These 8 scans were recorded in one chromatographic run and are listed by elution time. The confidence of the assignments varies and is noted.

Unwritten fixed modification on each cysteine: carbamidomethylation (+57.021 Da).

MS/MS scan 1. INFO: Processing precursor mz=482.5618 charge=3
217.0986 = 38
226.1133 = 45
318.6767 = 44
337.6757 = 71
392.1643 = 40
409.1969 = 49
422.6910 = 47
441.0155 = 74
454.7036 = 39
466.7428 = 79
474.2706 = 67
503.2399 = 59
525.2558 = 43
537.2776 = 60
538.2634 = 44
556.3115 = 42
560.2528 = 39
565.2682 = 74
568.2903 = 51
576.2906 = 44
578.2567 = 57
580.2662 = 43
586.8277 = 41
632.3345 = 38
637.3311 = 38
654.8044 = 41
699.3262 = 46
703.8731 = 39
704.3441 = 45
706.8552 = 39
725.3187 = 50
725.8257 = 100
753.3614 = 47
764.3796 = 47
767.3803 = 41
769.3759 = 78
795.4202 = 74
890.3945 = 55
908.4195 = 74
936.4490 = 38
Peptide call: SDKPHVEDPFM(+15.99)K - high, 90%
Mods: oxidation on M11
Formula: C63H96N16O21S
Mass error: -1.4 ppm
Matched intensity: 23%
Measured neutral mass: 1444.664 Da
Peaks accounted for:
454.7036	b8²⁺
474.2706	y4-CH4SO
503.2399	b9²⁺
537.2776	a5
538.2634	y4
565.2682	b5
890.3945	b8-H2O
908.4195	b8

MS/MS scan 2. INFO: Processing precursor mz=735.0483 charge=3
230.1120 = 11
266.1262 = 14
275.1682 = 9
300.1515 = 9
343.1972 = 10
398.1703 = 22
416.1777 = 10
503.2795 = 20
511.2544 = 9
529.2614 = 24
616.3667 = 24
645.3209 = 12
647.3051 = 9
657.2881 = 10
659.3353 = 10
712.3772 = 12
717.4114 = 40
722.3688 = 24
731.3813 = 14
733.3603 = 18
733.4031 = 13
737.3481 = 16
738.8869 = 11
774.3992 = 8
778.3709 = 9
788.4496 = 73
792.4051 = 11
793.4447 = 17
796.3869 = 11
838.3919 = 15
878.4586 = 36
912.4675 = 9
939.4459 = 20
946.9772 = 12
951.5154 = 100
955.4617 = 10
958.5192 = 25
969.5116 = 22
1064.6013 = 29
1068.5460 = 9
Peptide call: HQIYGLNELEKPEGTSIFK - high, 90%
Mods: none
Formula: C100H155N25O31
Mass error: -4.1 ppm
Matched intensity: 18%
Measured neutral mass: 2202.123 Da
Peaks accounted for:
266.1262	b2
300.1515	b5²⁺
712.3772	b6
796.3869	b14-NH3²⁺
878.4586	y8
946.9772	b17-NH3²⁺
955.4617	b8
969.5116	y17²⁺
1068.5460	b9

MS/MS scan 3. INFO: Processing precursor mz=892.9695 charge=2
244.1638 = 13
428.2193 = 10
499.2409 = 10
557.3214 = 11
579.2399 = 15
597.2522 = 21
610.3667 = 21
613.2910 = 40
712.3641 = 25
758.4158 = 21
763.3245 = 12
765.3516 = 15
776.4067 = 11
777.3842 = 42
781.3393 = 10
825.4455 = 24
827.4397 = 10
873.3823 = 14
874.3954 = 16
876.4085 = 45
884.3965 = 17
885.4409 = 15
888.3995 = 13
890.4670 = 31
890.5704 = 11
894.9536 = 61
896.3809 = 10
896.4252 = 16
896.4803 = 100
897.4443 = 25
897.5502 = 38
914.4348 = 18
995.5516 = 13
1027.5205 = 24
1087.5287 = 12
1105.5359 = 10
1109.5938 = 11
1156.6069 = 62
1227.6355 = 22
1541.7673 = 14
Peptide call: VSLYQDAHIPGNFVPK - high, 90%
Mods: none
Formula: C83H125N21O23
Mass error: -0.7 ppm
Matched intensity: 16%
Measured neutral mass: 1783.924 Da
Peaks accounted for:
244.1638	y2
758.4158	y7
777.3842	b7
896.4252	b8-H2O
914.4348	b8
1027.5205	b9
1541.7673	b14

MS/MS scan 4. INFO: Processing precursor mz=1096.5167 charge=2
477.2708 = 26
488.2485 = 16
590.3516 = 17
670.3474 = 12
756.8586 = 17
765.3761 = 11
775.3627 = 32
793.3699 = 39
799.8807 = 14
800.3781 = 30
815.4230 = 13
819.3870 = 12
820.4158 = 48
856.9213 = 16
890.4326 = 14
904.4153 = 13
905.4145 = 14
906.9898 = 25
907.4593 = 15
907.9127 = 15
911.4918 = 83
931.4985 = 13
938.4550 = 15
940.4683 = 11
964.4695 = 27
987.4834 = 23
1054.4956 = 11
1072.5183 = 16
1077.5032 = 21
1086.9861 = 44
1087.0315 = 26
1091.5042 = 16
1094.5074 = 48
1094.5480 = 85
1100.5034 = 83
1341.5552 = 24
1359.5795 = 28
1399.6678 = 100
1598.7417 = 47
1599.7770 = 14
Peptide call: GGEVYSSLPSLDGDSPDLDIR - high, 90%
Mods: none
Formula: C93H146N24O37
Mass error: -4.2 ppm
Matched intensity: 23%
Measured neutral mass: 2191.019 Da
Peaks accounted for:
765.3761	a8
775.3627	b8-H2O
793.3699	b8
815.4230	y7
890.4326	b9
987.4834	y9
1072.5183	b11-H2O
1399.6678	y13
1599.7770	y15

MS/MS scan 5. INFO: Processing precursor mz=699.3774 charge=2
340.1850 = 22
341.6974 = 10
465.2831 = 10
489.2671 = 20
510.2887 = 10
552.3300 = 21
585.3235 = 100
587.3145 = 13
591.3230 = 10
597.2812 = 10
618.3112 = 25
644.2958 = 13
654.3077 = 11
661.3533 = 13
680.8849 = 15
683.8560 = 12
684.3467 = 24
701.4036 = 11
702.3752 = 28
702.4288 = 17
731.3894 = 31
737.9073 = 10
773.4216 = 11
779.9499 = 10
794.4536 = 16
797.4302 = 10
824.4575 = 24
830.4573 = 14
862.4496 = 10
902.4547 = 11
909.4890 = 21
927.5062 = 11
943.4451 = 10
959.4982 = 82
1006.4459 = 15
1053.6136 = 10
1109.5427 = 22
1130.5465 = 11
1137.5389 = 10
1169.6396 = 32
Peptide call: DIPIEVLELDNK - very high, 99%
Mods: none
Formula: C62H104N14O22
Mass error: -3.4 ppm
Matched intensity: 45%
Measured neutral mass: 1396.740 Da
Peaks accounted for:
340.1850	int PIE
489.2671	y4
585.3235	y10²⁺
618.3112	y5
731.3894	y6
830.4573	y7
909.4890	b8
959.4982	y8
1169.6396	y10

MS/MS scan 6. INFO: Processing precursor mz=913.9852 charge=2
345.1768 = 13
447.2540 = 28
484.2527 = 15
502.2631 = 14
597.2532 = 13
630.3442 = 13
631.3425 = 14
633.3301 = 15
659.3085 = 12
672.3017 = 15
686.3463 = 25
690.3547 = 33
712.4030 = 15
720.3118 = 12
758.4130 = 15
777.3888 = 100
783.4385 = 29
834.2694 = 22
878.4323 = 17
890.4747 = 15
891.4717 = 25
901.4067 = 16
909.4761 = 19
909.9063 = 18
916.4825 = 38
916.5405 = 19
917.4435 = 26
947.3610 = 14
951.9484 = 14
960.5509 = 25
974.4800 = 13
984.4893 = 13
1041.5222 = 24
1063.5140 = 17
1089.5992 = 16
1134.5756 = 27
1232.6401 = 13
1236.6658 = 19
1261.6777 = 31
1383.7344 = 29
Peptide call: VSSAVFFEPANLVGYVK - high, 90%
Mods: none
Formula: C87H131N19O24
Mass error: -3.1 ppm
Matched intensity: 12%
Measured neutral mass: 1825.956 Da
Peaks accounted for:
345.1768	b4
960.5509	y9
1089.5992	y10
1236.6658	y11
1383.7344	y12

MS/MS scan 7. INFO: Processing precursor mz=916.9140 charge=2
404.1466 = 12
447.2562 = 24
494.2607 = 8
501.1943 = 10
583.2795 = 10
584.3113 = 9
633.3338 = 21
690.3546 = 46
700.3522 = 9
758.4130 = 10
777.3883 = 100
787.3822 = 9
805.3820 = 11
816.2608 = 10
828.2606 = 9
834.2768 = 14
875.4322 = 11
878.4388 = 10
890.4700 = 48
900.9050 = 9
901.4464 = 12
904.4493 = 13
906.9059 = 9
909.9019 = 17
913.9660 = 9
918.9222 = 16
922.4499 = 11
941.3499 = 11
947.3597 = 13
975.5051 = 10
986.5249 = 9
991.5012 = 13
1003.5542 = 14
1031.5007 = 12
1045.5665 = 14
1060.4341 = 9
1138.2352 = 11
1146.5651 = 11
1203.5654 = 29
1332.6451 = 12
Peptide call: DQEQMGIMWEELAPR - low, 60%
Measured neutral mass: 1831.813 Da
Peaks accounted for:
501.1943	b4
1031.5007	y8
1332.6451	y11

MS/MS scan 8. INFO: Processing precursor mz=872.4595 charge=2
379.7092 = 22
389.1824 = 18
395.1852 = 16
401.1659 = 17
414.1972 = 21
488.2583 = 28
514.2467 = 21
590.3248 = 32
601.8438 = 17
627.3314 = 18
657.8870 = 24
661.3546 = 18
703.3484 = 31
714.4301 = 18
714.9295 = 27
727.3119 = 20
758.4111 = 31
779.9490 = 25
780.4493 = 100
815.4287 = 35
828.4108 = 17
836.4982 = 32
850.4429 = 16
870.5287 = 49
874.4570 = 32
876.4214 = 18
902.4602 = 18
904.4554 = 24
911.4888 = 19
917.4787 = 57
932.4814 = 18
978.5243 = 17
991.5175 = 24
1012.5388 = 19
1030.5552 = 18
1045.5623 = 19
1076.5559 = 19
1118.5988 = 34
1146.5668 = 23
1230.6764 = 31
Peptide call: DVGELLSLTLSQAQNR - high, 90%
Mods: none
Formula: C73H126N22O27
Mass error: -6.8 ppm
Matched intensity: 23%
Measured neutral mass: 1742.904 Da
Peaks accounted for:
401.1659	b4
488.2583	y4
514.2467	b5
627.3314	b6
703.3484	y6
917.4787	y8
1012.5388	y9-H2O
1030.5552	y9
1230.6764	y11

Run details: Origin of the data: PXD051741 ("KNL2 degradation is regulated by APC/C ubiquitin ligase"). Material from Arabidopsis thaliana was analysed. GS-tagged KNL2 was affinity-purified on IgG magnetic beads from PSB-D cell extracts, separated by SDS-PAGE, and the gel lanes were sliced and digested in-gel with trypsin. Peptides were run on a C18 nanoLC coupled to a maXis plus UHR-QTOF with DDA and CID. Sample details: extract: IgG bead affinity purification, in-gel tryptic digest. enzyme=trypsin. Analysis was carried out on maXis.